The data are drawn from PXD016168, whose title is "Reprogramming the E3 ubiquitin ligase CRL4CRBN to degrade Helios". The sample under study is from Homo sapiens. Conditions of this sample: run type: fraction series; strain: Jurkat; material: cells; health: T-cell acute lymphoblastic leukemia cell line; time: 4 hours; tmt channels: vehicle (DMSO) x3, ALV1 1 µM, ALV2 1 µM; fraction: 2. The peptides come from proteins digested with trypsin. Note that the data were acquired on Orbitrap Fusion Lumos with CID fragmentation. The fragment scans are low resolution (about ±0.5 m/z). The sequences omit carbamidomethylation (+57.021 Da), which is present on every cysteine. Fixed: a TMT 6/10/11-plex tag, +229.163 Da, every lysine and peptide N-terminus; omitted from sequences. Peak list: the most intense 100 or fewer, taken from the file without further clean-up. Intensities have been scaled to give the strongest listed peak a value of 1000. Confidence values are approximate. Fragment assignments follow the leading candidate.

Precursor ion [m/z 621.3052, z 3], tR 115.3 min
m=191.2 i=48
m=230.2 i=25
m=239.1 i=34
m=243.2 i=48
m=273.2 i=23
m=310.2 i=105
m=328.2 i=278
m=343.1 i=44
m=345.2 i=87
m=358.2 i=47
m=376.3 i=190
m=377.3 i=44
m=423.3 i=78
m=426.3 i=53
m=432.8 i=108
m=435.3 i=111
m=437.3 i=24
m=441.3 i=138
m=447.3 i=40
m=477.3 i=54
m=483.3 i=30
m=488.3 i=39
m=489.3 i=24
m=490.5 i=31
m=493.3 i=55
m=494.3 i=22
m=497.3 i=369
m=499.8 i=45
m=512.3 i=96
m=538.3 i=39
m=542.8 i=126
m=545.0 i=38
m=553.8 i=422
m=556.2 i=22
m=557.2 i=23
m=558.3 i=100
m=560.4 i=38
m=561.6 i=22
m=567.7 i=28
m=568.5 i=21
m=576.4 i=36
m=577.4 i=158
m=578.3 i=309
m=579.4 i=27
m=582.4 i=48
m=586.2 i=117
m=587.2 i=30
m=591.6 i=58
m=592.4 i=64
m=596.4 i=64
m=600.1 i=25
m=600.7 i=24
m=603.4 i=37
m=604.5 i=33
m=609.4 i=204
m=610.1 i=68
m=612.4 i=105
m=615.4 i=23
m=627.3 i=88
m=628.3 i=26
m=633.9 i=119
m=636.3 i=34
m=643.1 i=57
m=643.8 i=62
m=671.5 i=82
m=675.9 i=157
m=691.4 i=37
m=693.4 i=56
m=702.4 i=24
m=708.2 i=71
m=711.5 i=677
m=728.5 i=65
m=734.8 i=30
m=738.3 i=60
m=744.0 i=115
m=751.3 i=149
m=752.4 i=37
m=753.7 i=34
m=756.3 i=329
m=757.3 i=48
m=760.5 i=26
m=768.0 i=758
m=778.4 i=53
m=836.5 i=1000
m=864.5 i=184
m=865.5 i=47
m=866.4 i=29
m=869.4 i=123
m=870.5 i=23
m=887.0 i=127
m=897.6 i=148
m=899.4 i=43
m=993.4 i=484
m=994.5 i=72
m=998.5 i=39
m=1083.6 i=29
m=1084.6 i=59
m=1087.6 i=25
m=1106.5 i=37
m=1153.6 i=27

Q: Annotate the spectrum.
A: 191.2: y2, 328.2: y3, 441.3: y4, 512.3: y5, 627.3: y6, 756.3: y7, 869.4: y8, 435.3: y8^2, 998.5: y9, 499.8: y9^2, 636.3: b3, 751.3: b4, 376.3: b4^2, 864.5: b5, 432.8: b5^2, 993.4: b6, 497.3: b6^2, 1106.5: b7, 553.8: b7^2, 675.9: b9^2, 711.5: b10^2, 768.0: b11^2, 836.5: b12^2, 887.0: b13^2, 310.2: y3-18, 609.4: b8-18^2 or y6-18, 628.3: y6 M+1, 752.4: b4 M+1, 757.3: y7 M+1, 865.5: b5 M+1, 870.5: y8 M+1, 994.5: b6 M+1

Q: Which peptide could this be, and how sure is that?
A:
#1 YNEDLELEDAIHTA 99%

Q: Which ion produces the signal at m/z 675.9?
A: That's b9^2 at m/z 675.9, in other words the first 9 residues (YNEDLELED), charge 2+.

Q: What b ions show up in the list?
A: b3, b4, b5, b6, b7, b9, b10, b11, b12 and b13.

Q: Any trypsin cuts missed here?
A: Zero.

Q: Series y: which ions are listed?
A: y2, y3, y4, y5, y6, y7, y8 and y9.